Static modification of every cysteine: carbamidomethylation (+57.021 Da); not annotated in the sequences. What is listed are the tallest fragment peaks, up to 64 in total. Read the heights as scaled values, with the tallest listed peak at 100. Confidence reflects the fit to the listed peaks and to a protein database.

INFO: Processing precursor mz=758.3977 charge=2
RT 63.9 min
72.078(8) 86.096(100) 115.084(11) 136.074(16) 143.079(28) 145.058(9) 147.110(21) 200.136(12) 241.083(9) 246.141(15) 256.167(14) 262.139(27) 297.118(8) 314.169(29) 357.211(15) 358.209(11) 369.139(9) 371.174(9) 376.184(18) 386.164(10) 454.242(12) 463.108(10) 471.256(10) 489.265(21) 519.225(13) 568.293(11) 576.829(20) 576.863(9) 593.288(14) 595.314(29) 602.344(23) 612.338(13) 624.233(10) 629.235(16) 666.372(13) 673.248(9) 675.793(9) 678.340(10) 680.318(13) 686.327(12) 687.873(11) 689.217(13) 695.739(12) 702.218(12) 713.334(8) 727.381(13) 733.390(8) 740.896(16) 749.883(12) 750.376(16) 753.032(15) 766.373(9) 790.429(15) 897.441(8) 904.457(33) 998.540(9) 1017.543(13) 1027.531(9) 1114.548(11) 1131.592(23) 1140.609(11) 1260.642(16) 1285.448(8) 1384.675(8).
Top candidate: AAIENLNGMLLNDK
ID confidence: almost certain
PTMs: none | Elemental formula: C64H110N18O22S | Theoretical neutral mass: 1514.7763 Da | Error: +3.0 ppm | Share of listed intensity explained: 46% | Backbone bonds with an ion: 10 of 13 | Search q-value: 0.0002 | Stretches of unproven order: N7-G8, D13-K14
Annotation: immonium L/I = 86.096 | b2 = 143.079 | b3 = 256.167 | y2 = 262.139 | y3 = 376.184 | y4-H2O = 471.256 | y4 = 489.265 | b6-NH3 = 595.314 | y5 = 602.344 | b6 = 612.338 | y12-H2O 2+ = 678.340 | y6 = 733.390 | p-NH3 2+ = 749.883 | b8-NH3 = 766.373 | y8 = 904.457 | y9 = 1017.543 | b10 = 1027.531 | y10-NH3 = 1114.548 | y10 = 1131.592 | b11 = 1140.609 | y11 = 1260.642

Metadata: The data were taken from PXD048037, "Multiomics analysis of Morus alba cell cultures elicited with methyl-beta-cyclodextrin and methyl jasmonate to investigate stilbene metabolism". The sample analysed here came from Morus alba. Morus alba cell suspension cultures were elicited with methyl-beta-cyclodextrin plus methyl jasmonate to study stilbene biosynthesis. Elicited and control cultures were sampled over a time course, and label-free proteomics was run at 24, 48 and 72 hours alongside RNA-seq used to reannotate the genome. For digestion, trypsin was used. Mass spectrometer: 6550 iFunnel Q-TOF LC/MS. Fragmentation method: CID.